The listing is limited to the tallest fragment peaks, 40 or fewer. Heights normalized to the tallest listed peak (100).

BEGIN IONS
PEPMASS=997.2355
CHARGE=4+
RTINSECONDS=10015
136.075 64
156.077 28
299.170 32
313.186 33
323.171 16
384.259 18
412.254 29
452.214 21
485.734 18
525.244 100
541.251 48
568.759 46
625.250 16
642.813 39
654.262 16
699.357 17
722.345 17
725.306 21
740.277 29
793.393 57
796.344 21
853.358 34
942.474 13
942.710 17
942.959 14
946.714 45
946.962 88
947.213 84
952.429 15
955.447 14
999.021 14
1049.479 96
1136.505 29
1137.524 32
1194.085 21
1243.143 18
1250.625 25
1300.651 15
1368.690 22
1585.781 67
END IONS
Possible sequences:
* SDPPQEAAQFTSQVIILNHPGQISAGYSPVIDC[Carbamidomethyl]HTAH	fairly confident
Matched intensity: 65% | Bonds covered: 14 of 36 | Species: Homo sapiens | Measured neutral mass: 3984.913 Da
Fragment matches: 525.24 -> y9^2; 1049.48 -> y9; 946.96 -> y35^4 isotope; 947.21 -> y35^4 2nd isotope; 136.08 -> immonium Y; 568.76 -> y10^2; 946.71 -> y35^4; 853.36 -> y7; 299.17 -> int. GQI; 1137.52 -> y21^2; 740.28 -> y6; 1136.51 -> y10; 156.08 -> y1; 1250.63 -> y23^2; 725.31 -> b7; 1194.09 -> y22^2; 796.34 -> b8; 452.21 -> int. PPQE; 625.25 -> y5; 323.17 -> int. PPQ; 952.43 -> y8; 955.45 -> y18^2

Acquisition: Organism of origin: Homo sapiens. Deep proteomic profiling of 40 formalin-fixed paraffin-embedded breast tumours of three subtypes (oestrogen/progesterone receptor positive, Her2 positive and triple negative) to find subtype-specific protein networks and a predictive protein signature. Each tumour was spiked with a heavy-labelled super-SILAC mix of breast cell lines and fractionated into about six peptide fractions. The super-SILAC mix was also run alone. Sample details: material: breast tumour tissue (FFPE) spiked with super-SILAC mix. Fragmentation | HCD.